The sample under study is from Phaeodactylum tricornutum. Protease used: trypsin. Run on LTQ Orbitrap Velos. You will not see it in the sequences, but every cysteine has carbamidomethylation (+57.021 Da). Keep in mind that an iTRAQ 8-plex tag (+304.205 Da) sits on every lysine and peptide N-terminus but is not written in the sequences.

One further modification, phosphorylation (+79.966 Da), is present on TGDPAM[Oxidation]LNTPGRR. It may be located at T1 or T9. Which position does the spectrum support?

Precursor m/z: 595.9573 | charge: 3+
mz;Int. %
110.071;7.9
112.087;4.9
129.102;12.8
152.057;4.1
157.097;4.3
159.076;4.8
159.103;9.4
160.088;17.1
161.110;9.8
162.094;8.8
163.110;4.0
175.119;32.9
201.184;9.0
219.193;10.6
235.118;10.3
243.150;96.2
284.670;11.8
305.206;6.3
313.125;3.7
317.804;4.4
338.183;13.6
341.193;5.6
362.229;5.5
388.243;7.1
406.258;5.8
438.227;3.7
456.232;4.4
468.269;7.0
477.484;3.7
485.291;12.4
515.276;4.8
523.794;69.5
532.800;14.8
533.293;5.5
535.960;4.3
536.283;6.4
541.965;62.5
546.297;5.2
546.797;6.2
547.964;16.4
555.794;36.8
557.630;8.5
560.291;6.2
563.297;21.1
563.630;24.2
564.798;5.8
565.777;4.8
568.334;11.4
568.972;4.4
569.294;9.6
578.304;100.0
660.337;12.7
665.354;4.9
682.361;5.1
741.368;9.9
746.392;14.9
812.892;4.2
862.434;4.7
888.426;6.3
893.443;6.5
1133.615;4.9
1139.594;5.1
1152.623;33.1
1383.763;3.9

T9 fits b3 at 578.304, b5 at 746.392 and b6 at 893.443; the alternative, T1, fails to. The peptide is TGDPAM[Oxidation]LNT[Phospho]PGRR; the site is T9.

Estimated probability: 99%
Interpreted peaks:
- y1, 175.119
- y3, 388.243
- y4, 485.291
- y4²⁺, 243.150
- b1, 406.258
- b3, 578.304
- b5, 746.392
- b6, 893.443
- y4-NH3, 468.269
- y5-H3PO4, 568.334
- y5-H3PO4²⁺, 284.670
- y6-H3PO4, 682.361
- y10-H3PO4²⁺, 555.794
- b3-H2O, 560.291
- p-H3PO4³⁺, 563.297
- Imm-R-NH3, 112.087
- p-H3PO4³⁺+i, 563.630